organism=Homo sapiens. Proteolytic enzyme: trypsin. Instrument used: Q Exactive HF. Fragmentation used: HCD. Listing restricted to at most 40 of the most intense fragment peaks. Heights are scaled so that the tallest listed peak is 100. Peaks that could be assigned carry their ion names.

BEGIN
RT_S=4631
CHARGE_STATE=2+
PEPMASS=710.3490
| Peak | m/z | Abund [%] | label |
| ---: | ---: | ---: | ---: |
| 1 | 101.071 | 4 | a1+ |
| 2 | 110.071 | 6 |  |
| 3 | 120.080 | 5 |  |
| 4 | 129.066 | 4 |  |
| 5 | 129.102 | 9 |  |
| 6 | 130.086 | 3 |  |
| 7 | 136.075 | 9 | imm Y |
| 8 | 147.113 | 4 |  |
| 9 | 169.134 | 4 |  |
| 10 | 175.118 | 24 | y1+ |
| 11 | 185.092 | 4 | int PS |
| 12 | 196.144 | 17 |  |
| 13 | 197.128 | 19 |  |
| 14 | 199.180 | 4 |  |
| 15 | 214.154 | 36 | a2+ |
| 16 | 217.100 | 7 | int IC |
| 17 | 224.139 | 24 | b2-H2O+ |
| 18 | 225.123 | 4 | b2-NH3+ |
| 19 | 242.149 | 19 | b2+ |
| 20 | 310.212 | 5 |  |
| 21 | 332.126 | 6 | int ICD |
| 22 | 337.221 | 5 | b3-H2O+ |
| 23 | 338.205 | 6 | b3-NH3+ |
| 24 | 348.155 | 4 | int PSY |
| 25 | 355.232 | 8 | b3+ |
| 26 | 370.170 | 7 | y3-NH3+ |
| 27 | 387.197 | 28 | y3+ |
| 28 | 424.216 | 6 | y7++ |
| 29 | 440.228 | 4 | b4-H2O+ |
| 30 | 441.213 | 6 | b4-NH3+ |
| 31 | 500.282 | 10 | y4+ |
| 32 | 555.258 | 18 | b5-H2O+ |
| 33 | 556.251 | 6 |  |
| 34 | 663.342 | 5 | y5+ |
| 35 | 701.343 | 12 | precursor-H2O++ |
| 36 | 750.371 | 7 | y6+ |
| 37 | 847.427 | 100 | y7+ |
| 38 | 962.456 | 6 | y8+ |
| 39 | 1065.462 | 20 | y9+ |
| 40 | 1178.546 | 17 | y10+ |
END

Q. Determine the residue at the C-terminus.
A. R (arginine).

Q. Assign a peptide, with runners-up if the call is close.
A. QLICDPSYIPDR (near certain)

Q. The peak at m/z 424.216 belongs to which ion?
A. The ion y7++ gives the peak at m/z 424.216; it corresponds to the last 7 residues (PSYIPDR), charge 2+.

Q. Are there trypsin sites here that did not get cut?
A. No missed sites.

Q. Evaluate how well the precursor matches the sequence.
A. The theoretical m/z is 710.3505, which gives an error of -2.1 ppm.

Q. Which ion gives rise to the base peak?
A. Peak at m/z 847.427, assigned y7+: the last 7 residues (PSYIPDR), charge 1+.